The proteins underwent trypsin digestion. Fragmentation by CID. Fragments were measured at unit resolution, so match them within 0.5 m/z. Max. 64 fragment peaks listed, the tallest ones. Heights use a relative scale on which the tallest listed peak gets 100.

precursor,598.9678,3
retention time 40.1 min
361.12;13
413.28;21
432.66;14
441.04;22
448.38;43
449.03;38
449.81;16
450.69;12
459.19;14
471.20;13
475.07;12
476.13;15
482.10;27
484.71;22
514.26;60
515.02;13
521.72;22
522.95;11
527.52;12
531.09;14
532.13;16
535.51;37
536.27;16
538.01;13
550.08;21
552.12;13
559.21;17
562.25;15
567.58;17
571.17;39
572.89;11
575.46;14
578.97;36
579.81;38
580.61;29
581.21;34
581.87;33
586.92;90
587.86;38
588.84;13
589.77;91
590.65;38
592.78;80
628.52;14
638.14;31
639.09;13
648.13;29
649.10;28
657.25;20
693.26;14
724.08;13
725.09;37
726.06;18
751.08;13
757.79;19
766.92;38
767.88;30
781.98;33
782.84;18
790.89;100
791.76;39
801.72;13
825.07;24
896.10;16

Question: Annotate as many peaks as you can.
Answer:
y4 482.10
y5 +V 581.21
y6 +G 638.14
y14 2+ 790.89
b4 449.03
b5 +L 562.25
b8 2+ +YTD 471.20
b10 2+ +ES 578.97
b12 2+ +GV 657.25
y10 2+ or b9 2+ 535.51
y7 or b6 725.09
prec-H2O 3+ 592.78
y6 13C 639.09

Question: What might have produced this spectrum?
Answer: ITPHLYTDESGVATYK
How sure: 0.99

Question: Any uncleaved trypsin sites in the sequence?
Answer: Count: 0.